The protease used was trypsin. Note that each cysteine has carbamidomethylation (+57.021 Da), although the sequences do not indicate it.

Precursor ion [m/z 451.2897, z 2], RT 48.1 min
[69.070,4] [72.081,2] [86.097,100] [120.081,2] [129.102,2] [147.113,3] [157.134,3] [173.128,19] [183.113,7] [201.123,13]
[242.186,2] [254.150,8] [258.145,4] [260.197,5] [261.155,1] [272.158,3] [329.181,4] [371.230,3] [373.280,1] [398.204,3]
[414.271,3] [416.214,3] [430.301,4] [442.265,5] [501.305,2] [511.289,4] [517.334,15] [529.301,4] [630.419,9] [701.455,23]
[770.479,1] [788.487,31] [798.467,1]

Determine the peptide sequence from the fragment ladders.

Precursor record: m/z 451.2897 | charge 2+ | neutral mass 900.565 Da.

The y ladder begins at 19.018 (water plus a proton) and is read from the C-terminus:
y1 147.113: +128.095 = K
y2 260.197: +113.084 = L/I
y3 373.280: +113.083 = L/I
y4 430.301: +57.021 = G
y5 517.334: +87.033 = S
y6 630.419: +113.085 = L/I
y7 701.455: +71.036 = A
y8 788.487: +87.032 = S
Step from the final y ion to the whole peptide (MH+): 113.09 = L/I

Take a proton (1.007) as the start and read the b series from the N-terminus:
b2 201.123: +200.116 = a gap, perhaps L/I + S, or T + V
b3 272.158: +71.035 = A
b? 529.301: +257.143 = a gap, perhaps E + K, or R + T
(MH+ - H2O) less the final b ion: 354.26 = a stretch that the mass alone does not identify

Record: peptide ISAISGLLK, matched; mass 900.564 Da, calculated. These steps cannot tell L from I.

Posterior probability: 99%
Assignments:
  86.097 imm L/I
  129.102 y1-H2O
  147.113 y1
  173.128 a2
  183.113 b2-H2O
  201.123 b2
  242.186 y2-H2O
  254.150 b3-H2O
  258.145 ISG internal
  260.197 y2
  272.158 b3
  329.181 AISG internal
  371.230 ISGL internal
  373.280 y3
  430.301 y4
  501.305 a6
  511.289 b6-H2O
  517.334 y5
  529.301 b6
  630.419 y6
  701.455 y7
  770.479 y8-H2O
  788.487 y8